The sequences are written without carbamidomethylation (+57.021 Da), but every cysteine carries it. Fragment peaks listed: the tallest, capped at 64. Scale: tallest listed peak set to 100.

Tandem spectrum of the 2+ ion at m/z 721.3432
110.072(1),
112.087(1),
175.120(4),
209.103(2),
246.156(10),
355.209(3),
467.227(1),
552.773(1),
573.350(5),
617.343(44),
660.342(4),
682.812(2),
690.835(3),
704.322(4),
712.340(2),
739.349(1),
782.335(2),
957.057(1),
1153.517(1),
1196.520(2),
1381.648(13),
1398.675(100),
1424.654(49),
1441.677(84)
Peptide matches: {"HAESK[Carbamyl]ADREEAR": "long shot, 35%"}
Precursor neutral mass: 1440.672 Da
Peak annotations:
175.120	y1
246.156	y2
660.342	y5
552.773	y9++
209.103	b2
782.335	b7
1196.520	b10
712.340	p-H2O++
1441.677	p
110.072	imm. H
112.087	imm. R-NH3

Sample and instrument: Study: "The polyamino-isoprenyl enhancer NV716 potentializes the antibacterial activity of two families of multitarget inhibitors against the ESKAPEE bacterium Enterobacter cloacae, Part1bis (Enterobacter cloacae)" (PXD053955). This sample is of Enterobacter cloacae origin. Experimental condition: strain: ATCC 23355; material: cell lysate; extract: streptavidin enrichment of click-labelled proteins. The digest was prepared with trypsin. Run on Q Exactive Plus. Charge deconvolution was applied to those fragments whose charge was readable.